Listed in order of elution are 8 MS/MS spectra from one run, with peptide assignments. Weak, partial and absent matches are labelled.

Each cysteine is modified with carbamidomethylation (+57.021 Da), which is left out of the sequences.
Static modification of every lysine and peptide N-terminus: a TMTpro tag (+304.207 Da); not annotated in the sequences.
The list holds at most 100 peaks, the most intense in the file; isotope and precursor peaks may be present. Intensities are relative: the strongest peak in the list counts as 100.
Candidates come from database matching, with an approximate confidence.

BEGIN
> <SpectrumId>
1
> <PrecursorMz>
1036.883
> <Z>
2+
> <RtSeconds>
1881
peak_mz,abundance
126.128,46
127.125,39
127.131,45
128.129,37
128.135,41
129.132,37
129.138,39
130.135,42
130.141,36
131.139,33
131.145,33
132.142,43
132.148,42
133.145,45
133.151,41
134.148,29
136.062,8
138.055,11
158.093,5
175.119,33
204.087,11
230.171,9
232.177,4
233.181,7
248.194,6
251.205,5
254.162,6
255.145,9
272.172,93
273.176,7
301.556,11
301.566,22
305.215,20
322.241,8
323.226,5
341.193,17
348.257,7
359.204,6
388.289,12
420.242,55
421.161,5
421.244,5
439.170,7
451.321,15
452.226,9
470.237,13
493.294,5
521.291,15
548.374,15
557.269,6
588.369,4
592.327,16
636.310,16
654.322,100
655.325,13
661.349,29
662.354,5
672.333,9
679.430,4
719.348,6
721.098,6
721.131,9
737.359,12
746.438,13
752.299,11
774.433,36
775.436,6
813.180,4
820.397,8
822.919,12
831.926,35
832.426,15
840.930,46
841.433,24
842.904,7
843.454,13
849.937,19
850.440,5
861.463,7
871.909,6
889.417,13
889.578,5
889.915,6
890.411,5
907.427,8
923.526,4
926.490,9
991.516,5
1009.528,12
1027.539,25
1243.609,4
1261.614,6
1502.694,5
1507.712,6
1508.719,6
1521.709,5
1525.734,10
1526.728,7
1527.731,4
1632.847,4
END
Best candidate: DTAS(ph)LST(ph)T(ph)PSES(ph)PR
Certainty: moderate, 80%
Alternative assignments: DTASLS(ph)T(ph)T(ph)PSES(ph)PR [very low, 15%]; DTAS(ph)LS(ph)TT(ph)PSES(ph)PR [very low, 5%]
Taxon: Mus musculus
Identified fragments under the best match: 175.119 y1, 272.172 y2, 439.170 y3, 752.299 y6, 420.242 b1, 521.291 b2, 592.327 b3, 158.093 y1-NH3, 254.162 y2-H2O, 255.145 y2-NH3, 341.193 y3-H3PO4, 421.161 y3-H2O, 470.237 y4-H3PO4, 557.269 y5-H3PO4, 654.322 y6-H3PO4, 661.349 b4-H3PO4, 774.433 b5-H3PO4, 861.463 b6-H3PO4, 493.294 a2, 305.215 cleaved tag, 126.128 reporter, 127.125 reporter, 127.131 reporter, 128.129 reporter, 128.135 reporter, 129.132 reporter, 129.138 reporter, 130.135 reporter, 130.141 reporter, 131.139 reporter, 131.145 reporter, 132.142 reporter, 132.148 reporter, 133.145 reporter, 133.151 reporter, 134.148 reporter, 273.176 y2 M+1, 421.244 b1 M+1, 655.325 y6-H3PO4 M+1, 662.354 b4-H3PO4 M+1, 775.436 b5-H3PO4 M+1

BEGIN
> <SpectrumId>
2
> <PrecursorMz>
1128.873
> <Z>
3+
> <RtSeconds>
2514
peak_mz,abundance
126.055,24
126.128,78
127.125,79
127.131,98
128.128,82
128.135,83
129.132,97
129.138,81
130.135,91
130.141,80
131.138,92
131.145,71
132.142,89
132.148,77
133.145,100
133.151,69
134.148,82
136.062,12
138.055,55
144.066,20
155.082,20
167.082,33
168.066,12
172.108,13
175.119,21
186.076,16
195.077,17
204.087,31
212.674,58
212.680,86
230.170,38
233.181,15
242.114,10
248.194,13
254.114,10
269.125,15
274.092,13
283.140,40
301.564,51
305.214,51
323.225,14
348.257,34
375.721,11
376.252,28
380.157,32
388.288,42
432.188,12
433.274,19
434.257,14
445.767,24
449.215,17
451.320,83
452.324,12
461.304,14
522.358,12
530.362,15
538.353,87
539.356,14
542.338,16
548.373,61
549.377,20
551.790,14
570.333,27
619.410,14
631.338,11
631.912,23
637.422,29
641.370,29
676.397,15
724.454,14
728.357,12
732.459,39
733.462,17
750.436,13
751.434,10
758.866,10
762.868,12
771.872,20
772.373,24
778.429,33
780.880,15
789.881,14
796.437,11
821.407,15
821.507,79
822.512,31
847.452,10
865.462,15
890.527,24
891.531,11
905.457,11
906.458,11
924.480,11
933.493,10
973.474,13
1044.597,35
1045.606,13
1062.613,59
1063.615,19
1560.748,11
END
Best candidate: GAHAHSGPT(ph)SAGSSSVPS(ph)PGQPGSPSVSK with an M+1 precursor
Certainty: low, 55%
Alternative assignments: GAHAHSGPT(ph)SAGSSSVPSPGQPGS(ph)PSVSK with an M+1 precursor [very low, 30%]; other [very low, 15%]
Taxon: Mus musculus
Identified fragments under the best match: 451.320 y1, 538.353 y2, 637.422 y3, 724.454 y4, 821.507 y5, 1062.613 y8, 433.274 b2, 570.333 b3, 641.370 b4, 778.429 b5, 865.462 b6, 619.410 y3-H2O, 890.527 y6-H2O, 445.767 y6-H2O^2, 1044.597 y8-H2O, 847.452 b6-H2O, 551.790 b9-H3PO4^2, 789.881 b15-H3PO4^2, 542.338 a3, 750.436 a5, 242.114 int SGP, 283.140 int PGQ, 305.214 cleaved tag, 126.128 reporter, 127.125 reporter, 127.131 reporter, 128.128 reporter, 128.135 reporter, 129.132 reporter, 129.138 reporter, 130.135 reporter, 130.141 reporter, 131.138 reporter, 131.145 reporter, 132.142 reporter, 132.148 reporter, 133.145 reporter, 133.151 reporter, 134.148 reporter, 452.324 y1 M+1, 539.356 y2 M+1, 751.434 a5 M+1, 822.512 y5 M+1, 891.531 y6-H2O M+1, 1045.606 y8-H2O M+1, 1063.615 y8 M+1

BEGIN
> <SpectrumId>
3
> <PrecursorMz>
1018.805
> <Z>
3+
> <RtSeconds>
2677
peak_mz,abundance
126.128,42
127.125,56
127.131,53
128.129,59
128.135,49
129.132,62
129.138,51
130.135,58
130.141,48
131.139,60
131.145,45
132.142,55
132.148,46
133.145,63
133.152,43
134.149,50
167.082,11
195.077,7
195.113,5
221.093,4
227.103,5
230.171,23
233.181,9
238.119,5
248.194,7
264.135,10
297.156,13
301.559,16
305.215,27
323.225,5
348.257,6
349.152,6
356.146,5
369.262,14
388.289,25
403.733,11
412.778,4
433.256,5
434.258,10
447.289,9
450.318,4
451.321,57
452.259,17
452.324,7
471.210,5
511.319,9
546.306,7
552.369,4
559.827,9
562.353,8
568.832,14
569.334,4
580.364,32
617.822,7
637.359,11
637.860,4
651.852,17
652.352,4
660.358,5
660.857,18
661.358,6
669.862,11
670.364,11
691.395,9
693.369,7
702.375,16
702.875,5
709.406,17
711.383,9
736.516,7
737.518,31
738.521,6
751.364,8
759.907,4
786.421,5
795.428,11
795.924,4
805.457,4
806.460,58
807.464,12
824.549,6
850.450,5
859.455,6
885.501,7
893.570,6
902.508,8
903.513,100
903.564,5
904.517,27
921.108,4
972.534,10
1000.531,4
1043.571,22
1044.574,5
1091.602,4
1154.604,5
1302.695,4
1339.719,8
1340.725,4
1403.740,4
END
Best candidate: KSS(ph)QDSDT(ph)PAQAS(ph)PPEEK
Certainty: high, 95%
Alternative assignments: none in contention
Theoretical neutral mass: 3053.3855 Da; Taxon: Mus musculus; Order not fixed by the main ion series: S3-D5, S6-S13
Identified fragments: 451.321 y1, 580.364 y2, 709.406 y3, 806.460 y4, 403.733 y4^2, 903.513 y5, 452.259 y5^2, 737.518 b1, 369.262 b1^2, 824.549 b2, 412.778 b2^2, 617.822 b5^2, 562.353 y2-H2O, 691.395 y3-H2O, 885.501 y5-H2O, 972.534 y6-H3PO4, 1043.571 y7-H3PO4, 1339.719 y10-H3PO4, 893.570 b3-H3PO4, 447.289 b3-H3PO4^2, 511.319 b4-H3PO4^2, 568.832 b5-H3PO4^2, 669.862 b7-H3PO4^2, 195.113 int PP, 227.103 int PE, 297.156 int PAQ, 356.146 int PEE, 305.215 cleaved tag, 126.128 reporter, 127.125 reporter, 127.131 reporter, 128.129 reporter, 128.135 reporter, 129.132 reporter, 129.138 reporter, 130.135 reporter, 130.141 reporter, 131.139 reporter, 131.145 reporter, 132.142 reporter, 132.148 reporter, 133.145 reporter, 133.152 reporter, 134.149 reporter, 452.324 y1 M+1, 569.334 b5-H3PO4^2 M+1, 670.364 b7-H3PO4^2 M+1, 738.521 b1 M+1, 807.464 y4 M+1, 904.517 y5 M+1, 1044.574 y7-H3PO4 M+1, 1340.725 y10-H3PO4 M+1

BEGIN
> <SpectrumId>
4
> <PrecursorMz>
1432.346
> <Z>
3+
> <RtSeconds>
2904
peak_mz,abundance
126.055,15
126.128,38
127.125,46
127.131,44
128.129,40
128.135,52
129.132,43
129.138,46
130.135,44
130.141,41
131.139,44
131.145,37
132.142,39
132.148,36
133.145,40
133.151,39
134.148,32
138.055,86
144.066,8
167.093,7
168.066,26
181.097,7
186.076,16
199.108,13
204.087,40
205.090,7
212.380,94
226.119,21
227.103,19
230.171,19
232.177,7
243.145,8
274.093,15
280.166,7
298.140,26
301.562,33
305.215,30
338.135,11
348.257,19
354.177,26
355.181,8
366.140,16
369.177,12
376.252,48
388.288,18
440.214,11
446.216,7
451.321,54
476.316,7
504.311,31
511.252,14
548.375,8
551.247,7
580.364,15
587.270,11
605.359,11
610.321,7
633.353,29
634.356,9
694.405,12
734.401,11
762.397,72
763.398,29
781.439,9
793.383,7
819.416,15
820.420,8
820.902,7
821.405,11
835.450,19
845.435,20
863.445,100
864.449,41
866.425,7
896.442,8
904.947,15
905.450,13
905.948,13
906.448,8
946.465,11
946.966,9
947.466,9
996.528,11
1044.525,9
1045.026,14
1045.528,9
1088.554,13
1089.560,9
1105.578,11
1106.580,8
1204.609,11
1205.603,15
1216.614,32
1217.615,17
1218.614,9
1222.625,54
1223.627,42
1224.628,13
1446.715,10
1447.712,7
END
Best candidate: AQEETPQQPEAAAAVTT(ph)PVT(ph)PAGHSHPETNSNEK with an M+2 precursor
Certainty: moderate, 80%
Alternative assignments: AQEETPQQPEAAAAVT(ph)TPVT(ph)PAGHSHPETNSNEK with an M+2 precursor [very low, 15%]
Taxon: Mus musculus
Identified fragments under the best match: 451.321 y1, 580.364 y2, 694.405 y3, 781.439 y4, 996.528 y6, 1222.625 y8, 1446.715 y10, 820.902 y12^2, 904.947 y14^2, 376.252 b1, 504.311 b2, 633.353 b3, 762.397 b4, 863.445 b5, 1088.554 b7, 1216.614 b8, 1204.609 y8-H2O, 1205.603 y8-NH3, 946.465 y15-H3PO4^2, 1044.525 y17-H3PO4^2, 845.435 b5-H2O, 348.257 a1, 476.316 a2, 605.359 a3, 734.401 a4, 835.450 a5, 181.097 int TP-H2O, 199.108 int TP, 226.119 int PQ, 227.103 int PE, 298.140 int PEA, 354.177 int PQQ, 369.177 int PEAA, 440.214 int PEAAA, 511.252 int PEAAAA, 587.270 int PAGHSH, 305.215 cleaved tag, 126.128 reporter, 127.125 reporter, 127.131 reporter, 128.129 reporter, 128.135 reporter, 129.132 reporter, 129.138 reporter, 130.135 reporter, 130.141 reporter, 131.139 reporter, 131.145 reporter, 132.142 reporter, 132.148 reporter, 133.145 reporter, 133.151 reporter, 134.148 reporter, 355.181 int PQQ M+1, 634.356 b3 M+1, 763.398 b4 M+1, 821.405 y12^2 M+1, 864.449 b5 M+1, 905.450 y14^2 M+1, 905.948 y14^2 M+2, 906.448 y14^2 M+3, 946.966 y15-H3PO4^2 M+1, 947.466 y15-H3PO4^2 M+2, 1045.026 y17-H3PO4^2 M+1, 1045.528 y17-H3PO4^2 M+2, 1089.560 b7 M+1, 1217.615 b8 M+1, 1218.614 b8 M+2, 1223.627 y8 M+1, 1224.628 y8 M+2, 1447.712 y10 M+1

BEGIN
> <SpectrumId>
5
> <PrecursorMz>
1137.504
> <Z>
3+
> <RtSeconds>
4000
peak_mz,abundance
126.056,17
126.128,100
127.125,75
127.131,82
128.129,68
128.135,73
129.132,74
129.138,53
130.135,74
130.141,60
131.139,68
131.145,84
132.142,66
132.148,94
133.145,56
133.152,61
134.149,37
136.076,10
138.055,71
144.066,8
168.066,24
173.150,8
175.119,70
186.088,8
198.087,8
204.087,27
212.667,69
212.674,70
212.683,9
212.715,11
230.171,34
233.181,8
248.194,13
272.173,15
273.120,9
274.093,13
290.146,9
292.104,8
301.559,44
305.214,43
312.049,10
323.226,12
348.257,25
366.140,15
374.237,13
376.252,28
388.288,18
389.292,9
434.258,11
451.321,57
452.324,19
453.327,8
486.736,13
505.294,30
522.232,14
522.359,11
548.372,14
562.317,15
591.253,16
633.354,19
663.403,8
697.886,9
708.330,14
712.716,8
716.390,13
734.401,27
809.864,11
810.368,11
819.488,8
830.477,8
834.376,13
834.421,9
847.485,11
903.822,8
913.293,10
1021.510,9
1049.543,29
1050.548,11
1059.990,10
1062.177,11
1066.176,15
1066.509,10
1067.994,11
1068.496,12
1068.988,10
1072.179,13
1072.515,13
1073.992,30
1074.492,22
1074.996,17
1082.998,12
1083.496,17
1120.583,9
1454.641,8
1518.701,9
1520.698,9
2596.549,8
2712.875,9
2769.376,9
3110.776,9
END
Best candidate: AEGATLS(ph)NATGAVESTSQAGDRGSVSS(ph)YDR with an M+2 precursor
Certainty: low, 60%
Alternative assignments: AEGATLS(ph)NATGAVESTSQAGDRGSVS(ph)SYDR with an M+2 precursor [very low, 10%]; AEGATLSNATGAVESTSQAGDRGS(ph)VSS(ph)YDR with an M+2 precursor [very low, 5%]; other [very low, 25%]
Identified fragments under the best match: 175.119 y1, 290.146 y2, 376.252 b1, 505.294 b2, 562.317 b3, 633.354 b4, 734.401 b5, 847.485 b6, 273.120 y2-NH3, 522.232 y4-H3PO4, 708.330 y6-H3PO4, 716.390 b5-H2O, 348.257 a1, 819.488 a6, 136.076 Imm-Y, 305.214 cleaved tag, 126.128 reporter, 127.125 reporter, 127.131 reporter, 128.129 reporter, 128.135 reporter, 129.132 reporter, 129.138 reporter, 130.135 reporter, 130.141 reporter, 131.139 reporter, 131.145 reporter, 132.142 reporter, 132.148 reporter, 133.145 reporter, 133.152 reporter, 134.149 reporter

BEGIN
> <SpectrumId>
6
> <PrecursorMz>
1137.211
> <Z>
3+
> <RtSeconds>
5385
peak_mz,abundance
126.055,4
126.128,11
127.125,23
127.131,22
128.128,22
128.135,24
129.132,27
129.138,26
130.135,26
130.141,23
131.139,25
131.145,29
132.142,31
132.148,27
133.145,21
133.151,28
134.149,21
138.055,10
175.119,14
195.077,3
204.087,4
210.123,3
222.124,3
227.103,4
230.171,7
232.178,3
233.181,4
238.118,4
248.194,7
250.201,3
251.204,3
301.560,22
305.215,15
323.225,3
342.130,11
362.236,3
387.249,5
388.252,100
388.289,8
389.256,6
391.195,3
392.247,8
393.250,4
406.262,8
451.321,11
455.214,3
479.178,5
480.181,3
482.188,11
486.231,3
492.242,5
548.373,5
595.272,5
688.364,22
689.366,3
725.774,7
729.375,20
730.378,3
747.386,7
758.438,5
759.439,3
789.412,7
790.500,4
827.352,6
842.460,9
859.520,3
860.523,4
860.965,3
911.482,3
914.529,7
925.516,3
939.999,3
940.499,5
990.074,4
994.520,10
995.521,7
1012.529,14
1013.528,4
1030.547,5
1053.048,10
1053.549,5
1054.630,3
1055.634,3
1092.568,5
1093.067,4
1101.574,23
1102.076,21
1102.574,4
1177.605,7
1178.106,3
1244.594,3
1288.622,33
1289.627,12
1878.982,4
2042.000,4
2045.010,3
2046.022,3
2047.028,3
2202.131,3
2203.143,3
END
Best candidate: T(ph)PEDIS(ph)TPPEGTKPCLQ(deam)TPVTSER
Certainty: high, 90%
Alternative assignments: none in contention
Theoretical neutral mass: 3408.6058 Da; Taxon: Mus musculus; Order not fixed by the main ion series: P2-D4, I5-T7, P9-E10, P14-Q17, P19-V20, S22-E23
Identified fragments: 175.119 y1, 391.195 y3, 492.242 y4, 688.364 y6, 789.412 y7, 1288.622 y11, 860.965 y12^2, 911.482 y13^2, 1878.982 y14, 939.999 y14^2, 1053.048 y16^2, 2202.131 y17, 1101.574 y17^2, 486.231 b1, 827.352 b4, 1092.568 y17-H2O^2, 729.375 b4-H3PO4, 842.460 b5-H3PO4, 342.130 int PED, 455.214 int PEDI, 914.529 int PPEGTK, 305.215 cleaved tag, 126.128 reporter, 127.125 reporter, 127.131 reporter, 128.128 reporter, 128.135 reporter, 129.132 reporter, 129.138 reporter, 130.135 reporter, 130.141 reporter, 131.139 reporter, 131.145 reporter, 132.142 reporter, 132.148 reporter, 133.145 reporter, 133.151 reporter, 134.149 reporter, 689.366 y6 M+1, 730.378 b4-H3PO4 M+1, 940.499 y14^2 M+1, 1053.549 y16^2 M+1, 1093.067 y17-H2O^2 M+1, 1102.076 y17^2 M+1, 1102.574 y17^2 M+2, 1289.627 y11 M+1, 2203.143 y17 M+1

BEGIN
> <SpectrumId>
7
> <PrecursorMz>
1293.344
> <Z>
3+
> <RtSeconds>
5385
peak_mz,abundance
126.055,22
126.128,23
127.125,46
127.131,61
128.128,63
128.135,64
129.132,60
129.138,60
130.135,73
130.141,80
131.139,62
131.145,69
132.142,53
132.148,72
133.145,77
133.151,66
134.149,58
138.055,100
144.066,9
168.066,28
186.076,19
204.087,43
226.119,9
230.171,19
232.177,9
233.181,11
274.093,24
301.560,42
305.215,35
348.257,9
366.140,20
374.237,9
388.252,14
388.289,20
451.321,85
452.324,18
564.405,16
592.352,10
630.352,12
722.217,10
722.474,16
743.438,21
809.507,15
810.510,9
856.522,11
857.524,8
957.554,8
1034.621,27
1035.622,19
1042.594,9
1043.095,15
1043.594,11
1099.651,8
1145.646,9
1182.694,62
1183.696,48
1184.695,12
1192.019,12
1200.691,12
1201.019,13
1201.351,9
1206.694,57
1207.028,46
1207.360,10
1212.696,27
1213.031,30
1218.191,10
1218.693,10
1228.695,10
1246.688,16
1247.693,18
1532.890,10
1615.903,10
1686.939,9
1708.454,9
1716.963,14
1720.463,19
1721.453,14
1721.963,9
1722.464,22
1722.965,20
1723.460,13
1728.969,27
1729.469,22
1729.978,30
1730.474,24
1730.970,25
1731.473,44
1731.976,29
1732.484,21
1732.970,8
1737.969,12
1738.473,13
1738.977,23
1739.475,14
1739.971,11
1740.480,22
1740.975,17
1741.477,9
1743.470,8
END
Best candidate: M(ox)NQLLSRT(ph)PALS(ph)PQRPLTTQQPQSGTLK with an M+2 precursor
Certainty: low, 60%
Alternative assignments: M(ox)NQLLS(ph)RTPALS(ph)PQRPLTTQQPQSGTLK with an M+2 precursor [very low, 20%]; other [very low, 20%]
Taxon: Mus musculus
Identified fragments under the best match: 451.321 y1, 564.405 y2, 722.474 y4, 809.507 y5, 1034.621 y7, 1042.594 y16^2, 630.352 b3-CH4SO, 743.438 b4-CH4SO, 856.522 b5-CH4SO, 1099.651 b7-CH4SO, 1145.646 b7-H2O, 1246.688 b8-H3PO4, 305.215 cleaved tag, 126.128 reporter, 127.125 reporter, 127.131 reporter, 128.128 reporter, 128.135 reporter, 129.132 reporter, 129.138 reporter, 130.135 reporter, 130.141 reporter, 131.139 reporter, 131.145 reporter, 132.142 reporter, 132.148 reporter, 133.145 reporter, 133.151 reporter, 134.149 reporter, 452.324 y1 M+1, 810.510 y5 M+1, 857.524 b5-CH4SO M+1, 1035.622 y7 M+1, 1043.095 y16^2 M+1, 1043.594 y16^2 M+2, 1247.693 b8-H3PO4 M+1

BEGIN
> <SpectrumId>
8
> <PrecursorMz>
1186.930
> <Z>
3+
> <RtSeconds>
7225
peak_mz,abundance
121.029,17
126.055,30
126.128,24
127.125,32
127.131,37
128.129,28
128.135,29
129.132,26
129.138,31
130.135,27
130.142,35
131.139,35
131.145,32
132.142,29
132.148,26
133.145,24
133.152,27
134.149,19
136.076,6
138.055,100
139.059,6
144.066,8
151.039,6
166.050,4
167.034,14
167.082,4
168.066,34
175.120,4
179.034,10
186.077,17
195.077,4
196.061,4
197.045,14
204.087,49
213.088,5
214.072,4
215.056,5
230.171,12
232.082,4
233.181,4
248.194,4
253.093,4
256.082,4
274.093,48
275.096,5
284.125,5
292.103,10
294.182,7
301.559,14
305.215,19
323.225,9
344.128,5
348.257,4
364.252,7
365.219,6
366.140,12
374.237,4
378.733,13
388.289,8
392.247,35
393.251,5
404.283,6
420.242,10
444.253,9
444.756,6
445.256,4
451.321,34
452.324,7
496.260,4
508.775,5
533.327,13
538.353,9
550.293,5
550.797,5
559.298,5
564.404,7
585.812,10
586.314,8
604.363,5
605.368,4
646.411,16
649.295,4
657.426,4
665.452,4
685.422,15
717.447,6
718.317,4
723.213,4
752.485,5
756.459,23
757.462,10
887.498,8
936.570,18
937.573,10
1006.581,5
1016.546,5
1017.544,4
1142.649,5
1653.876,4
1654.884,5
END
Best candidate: SPPVAMETASTGMAAVPDALDHS(ph)PSSTLK with an M+2 precursor
Certainty: very high, 98%
Alternative assignments: none in contention
Theoretical neutral mass: 3555.7487 Da; Taxon: Mus musculus; Order not fixed by the main ion series: P2-V4, T8-S23, P24-S25
Identified fragments: 451.321 y1, 564.404 y2, 665.452 y3, 752.485 y4, 936.570 y6, 392.247 b1, 685.422 b4, 756.459 b5, 887.498 b6, 1016.546 b7, 1142.649 y8-H3PO4, 1653.876 y13-H3PO4, 364.252 a1, 657.426 a4, 305.215 cleaved tag, 126.128 reporter, 127.125 reporter, 127.131 reporter, 128.129 reporter, 128.135 reporter, 129.132 reporter, 129.138 reporter, 130.135 reporter, 130.142 reporter, 131.139 reporter, 131.145 reporter, 132.142 reporter, 132.148 reporter, 133.145 reporter, 133.152 reporter, 134.149 reporter, 393.251 b1 M+1, 452.324 y1 M+1, 757.462 b5 M+1, 937.573 y6 M+1, 1017.544 b7 M+1, 1654.884 y13-H3PO4 M+1

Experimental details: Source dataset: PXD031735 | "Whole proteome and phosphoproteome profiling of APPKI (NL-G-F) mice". The sample was prepared from Mus musculus. Recorded for this sample: material: brain. Digestion of the proteins employed trypsin. The measurements used Q Exactive HF as the mass spectrometer and HCD for fragmentation.